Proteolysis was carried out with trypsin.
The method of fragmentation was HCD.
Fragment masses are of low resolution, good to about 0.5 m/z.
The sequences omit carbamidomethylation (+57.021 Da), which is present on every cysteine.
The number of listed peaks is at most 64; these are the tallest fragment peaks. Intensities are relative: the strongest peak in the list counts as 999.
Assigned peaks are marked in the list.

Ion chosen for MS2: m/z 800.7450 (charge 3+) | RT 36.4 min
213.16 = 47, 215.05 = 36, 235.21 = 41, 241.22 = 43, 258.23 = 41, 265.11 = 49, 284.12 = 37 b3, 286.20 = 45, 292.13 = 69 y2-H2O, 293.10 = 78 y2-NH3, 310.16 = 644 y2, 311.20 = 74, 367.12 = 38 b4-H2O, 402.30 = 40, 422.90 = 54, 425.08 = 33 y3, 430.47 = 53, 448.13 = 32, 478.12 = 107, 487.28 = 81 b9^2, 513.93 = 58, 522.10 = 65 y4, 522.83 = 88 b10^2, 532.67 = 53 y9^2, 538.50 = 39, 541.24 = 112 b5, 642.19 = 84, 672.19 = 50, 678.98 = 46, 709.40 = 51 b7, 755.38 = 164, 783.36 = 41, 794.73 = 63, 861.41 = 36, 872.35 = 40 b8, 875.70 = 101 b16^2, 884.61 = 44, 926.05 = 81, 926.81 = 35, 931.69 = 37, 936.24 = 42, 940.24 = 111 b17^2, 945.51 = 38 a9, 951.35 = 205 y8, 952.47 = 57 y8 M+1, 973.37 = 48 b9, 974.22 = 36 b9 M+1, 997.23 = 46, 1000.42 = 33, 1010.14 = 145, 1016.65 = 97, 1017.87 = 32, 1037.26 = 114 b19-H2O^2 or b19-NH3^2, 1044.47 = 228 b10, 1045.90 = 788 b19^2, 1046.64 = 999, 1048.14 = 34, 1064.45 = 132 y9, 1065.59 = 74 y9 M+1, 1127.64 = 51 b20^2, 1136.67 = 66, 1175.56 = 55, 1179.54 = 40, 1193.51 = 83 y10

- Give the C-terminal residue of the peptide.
  It is lysine (K).

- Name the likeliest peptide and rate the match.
  LGITRPAYTAYELGSREPDYK (prob. 0.99)

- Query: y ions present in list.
  y2, y3, y4, y8, y9 and y10.

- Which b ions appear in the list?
  b3, b5, b7, b8, b9, b10, b16, b17, b19 and b20.